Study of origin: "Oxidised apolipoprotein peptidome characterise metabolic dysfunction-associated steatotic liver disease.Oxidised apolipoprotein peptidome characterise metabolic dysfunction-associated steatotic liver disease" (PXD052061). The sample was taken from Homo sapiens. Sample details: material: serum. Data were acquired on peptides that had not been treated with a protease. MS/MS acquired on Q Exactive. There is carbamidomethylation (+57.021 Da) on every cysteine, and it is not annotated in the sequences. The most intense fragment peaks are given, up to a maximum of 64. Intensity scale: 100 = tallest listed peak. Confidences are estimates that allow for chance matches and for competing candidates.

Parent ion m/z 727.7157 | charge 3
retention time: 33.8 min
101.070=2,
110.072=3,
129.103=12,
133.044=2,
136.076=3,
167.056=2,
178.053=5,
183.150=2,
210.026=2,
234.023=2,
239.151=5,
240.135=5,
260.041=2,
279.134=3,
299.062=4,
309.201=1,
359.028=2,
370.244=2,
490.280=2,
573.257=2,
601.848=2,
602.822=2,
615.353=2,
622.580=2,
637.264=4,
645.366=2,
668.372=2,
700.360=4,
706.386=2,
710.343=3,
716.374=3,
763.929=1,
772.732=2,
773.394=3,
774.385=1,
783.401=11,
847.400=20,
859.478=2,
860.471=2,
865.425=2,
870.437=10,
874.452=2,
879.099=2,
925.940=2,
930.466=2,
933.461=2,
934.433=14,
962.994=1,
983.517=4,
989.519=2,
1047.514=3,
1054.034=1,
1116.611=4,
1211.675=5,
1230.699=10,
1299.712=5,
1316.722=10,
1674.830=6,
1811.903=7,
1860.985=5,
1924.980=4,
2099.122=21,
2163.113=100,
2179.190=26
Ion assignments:
- 637.26: y5
- 847.40: y7
- 934.43: y8
- 1047.51: y9
- 773.39: y13++
- 1674.83: y14
- 1811.90: y15
- 1924.98: y16
- 962.99: y16++
- 370.24: b3
- 783.40: y7-CH4SO
- 870.44: y8-CH4SO
- 983.52: y9-CH4SO
- 1860.99: y16-CH4SO
- 239.15: b2-H2O
- 240.14: b2-NH3
- 490.28: b4-NH3
- 859.48: b7-H2O
- 860.47: b7-NH3
- 989.52: b8-NH3
- 1116.61: b9-H2O
- 1230.70: b10-NH3
- 615.35: b10-H2O++
- 1316.72: b11-H2O
- 763.93: b13-H2O++
- 101.07: a1
- 706.39: precursor-CH4SO+++
- 110.07: imm. H
What it could be: {"QKLHELQEKLSPLGEEM[+15.9949]R": 0.90}
Molecular formula: C93H157N27O31S | Share of listed intensity explained: 38% | Protein's organism: Homo sapiens | Precursor neutral mass: 2180.125 Da